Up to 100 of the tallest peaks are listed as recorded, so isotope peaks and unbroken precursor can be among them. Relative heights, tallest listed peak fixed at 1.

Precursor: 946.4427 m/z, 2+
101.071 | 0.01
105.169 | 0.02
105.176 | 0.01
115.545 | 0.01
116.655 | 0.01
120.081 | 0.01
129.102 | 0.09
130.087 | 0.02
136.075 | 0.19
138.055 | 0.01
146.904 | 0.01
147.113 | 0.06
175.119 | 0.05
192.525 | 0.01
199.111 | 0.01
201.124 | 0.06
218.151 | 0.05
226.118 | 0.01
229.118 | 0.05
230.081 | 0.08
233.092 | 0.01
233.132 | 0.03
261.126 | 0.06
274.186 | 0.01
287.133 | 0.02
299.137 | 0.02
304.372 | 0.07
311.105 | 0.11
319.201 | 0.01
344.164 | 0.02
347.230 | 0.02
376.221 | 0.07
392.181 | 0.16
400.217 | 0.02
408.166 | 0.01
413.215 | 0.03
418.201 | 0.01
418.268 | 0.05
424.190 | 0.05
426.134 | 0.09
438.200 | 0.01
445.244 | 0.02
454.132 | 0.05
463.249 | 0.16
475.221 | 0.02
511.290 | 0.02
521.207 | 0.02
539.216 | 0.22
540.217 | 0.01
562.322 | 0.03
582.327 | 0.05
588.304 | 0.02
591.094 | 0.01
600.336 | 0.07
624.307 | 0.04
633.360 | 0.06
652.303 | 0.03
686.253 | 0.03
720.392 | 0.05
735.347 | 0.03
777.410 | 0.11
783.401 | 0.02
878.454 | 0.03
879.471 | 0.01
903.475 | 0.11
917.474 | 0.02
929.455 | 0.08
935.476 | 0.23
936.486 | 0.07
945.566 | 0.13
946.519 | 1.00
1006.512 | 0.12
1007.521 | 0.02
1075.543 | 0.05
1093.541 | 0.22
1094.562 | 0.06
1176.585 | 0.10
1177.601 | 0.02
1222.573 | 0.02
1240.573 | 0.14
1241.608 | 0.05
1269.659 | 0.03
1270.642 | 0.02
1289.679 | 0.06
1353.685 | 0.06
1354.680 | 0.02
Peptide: LDYM(ox)IM(ox)SAGTGGTVSGTAK
Conf.: very strong, 99%
Competing matches: -
Elemental formula: C78H130N20O30S2
Matched intensity: 55%
Cleavages seen: 16 of 18
Neutral mass: 1890.871 Da
Order taken from the database: L1-D2, G12-T13
Explained peaks: 129.102 y1-H2O, 130.087 y1-NH3, 136.075 imm Y, 147.113 y1, 201.124 a2, 218.151 y2, 229.118 b2, 233.132 internal-M(ox)I-CO, 261.126 internal-M(ox)I, 287.133 internal-AGTG, 311.105 internal-YM(ox), 319.201 y3, 376.221 y4, 392.181 b3, 424.190 internal-YM(ox)I, 426.134 internal-DYM(ox), 445.244 y5-H2O, 463.249 y5, 475.221 b4-CH4SO, 521.207 b4-H2O, 539.216 b4, 540.217 b4 isotope, 562.322 y6, 588.304 b5-CH4SO, 624.307 a5, 652.303 b5, 720.392 y8, 777.410 y9, 878.454 y10, 917.474 y11-H2O, 935.476 y11, 936.486 y11 isotope, 1006.512 y12, 1007.521 y12 isotope, 1075.543 y13-H2O, 1093.541 y13, 1176.585 y14-CH4SO, 1222.573 y14-H2O, 1240.573 y14, 1353.685 y15, 1354.680 y15 isotope

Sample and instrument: Sample organism: Prorocentrum donghaiense. Sample details: material: cells (field phytoplankton); setting: coastal sea, dinoflagellate bloom area; extract: tryptic peptides, high-pH reversed-phase fraction. Cleavage enzyme: trypsin. The measurements used Q Exactive HF as the mass spectrometer and HCD for fragmentation.